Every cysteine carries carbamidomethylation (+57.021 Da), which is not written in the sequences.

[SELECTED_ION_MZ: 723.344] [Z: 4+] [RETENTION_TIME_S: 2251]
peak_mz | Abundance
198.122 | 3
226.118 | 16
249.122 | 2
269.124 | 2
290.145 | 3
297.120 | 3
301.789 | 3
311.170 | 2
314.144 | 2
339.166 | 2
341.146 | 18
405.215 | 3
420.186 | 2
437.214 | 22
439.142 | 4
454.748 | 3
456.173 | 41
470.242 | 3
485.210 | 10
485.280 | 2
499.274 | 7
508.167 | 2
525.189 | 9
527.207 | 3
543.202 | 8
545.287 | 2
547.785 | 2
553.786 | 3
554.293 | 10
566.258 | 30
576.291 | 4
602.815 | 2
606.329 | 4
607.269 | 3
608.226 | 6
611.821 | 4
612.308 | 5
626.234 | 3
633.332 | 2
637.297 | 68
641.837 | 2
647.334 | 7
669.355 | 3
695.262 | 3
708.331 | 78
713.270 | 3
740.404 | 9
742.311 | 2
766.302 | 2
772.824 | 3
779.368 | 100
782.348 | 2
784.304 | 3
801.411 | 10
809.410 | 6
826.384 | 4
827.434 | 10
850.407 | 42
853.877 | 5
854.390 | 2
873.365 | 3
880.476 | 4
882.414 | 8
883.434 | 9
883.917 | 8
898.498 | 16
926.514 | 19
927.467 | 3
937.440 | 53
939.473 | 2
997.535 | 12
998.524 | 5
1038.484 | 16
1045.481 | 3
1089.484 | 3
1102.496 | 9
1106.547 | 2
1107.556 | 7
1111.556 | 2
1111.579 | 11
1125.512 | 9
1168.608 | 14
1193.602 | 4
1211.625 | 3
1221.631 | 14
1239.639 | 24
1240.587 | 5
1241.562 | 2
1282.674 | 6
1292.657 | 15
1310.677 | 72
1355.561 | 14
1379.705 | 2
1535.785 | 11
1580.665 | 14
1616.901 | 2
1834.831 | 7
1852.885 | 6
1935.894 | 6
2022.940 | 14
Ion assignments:
290.145,y(2)+
437.214,y(3)+
566.258,y(4)+
637.297,y(5)+
708.331,y(6)+
779.368,y(7)+
850.407,y(8)+
937.440,y(9)+
1038.484,y(10)+
1125.512,y(11)+
1355.561,y(13)+
742.311,y(14)++
1580.665,y(15)+
669.355,b(6)+
740.404,b(7)+
827.434,b(8)+
926.514,b(9)+
997.535,b(10)+
499.274,b(10)++
1111.579,b(11)+
1168.608,b(12)+
1239.639,b(13)+
1310.677,b(14)+
1535.785,b(16)+
883.434,b(18)++
1852.885,b(19)+
420.186,y(3)-NH3+
1102.496,y(23)-H2O++
405.215,b(8)-H2O++
454.748,b(9)-H2O++
547.785,b(11)-NH3++
576.291,b(12)-NH3++
1221.631,b(13)-H2O+
611.821,b(13)-NH3++
1292.657,b(14)-H2O+
647.334,b(14)-NH3++
1935.894,b(20)-H2O+
2022.940,b(21)-H2O+
198.122,PQ-CO internal
226.118,PQ internal
314.144,ANGA internal
341.146,PQD internal
456.173,PQDD internal
543.202,PQDDS internal
Candidates:
1. [+42.0106]-SKRPSAASVANGAAPQDDSTSAAAAEFDR, 0.98
Chemical formula: C118H188N38O47; Calculated monoisotopic mass: 2889.3489 Da; Bond coverage: 21 of 28; Species: Sordaria macrospora; Residues the ladder does not order: S1-A6, D28-R29

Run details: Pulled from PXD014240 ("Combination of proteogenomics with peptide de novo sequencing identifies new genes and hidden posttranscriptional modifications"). Species: Sordaria macrospora. Proteins were proteolysed with trypsin.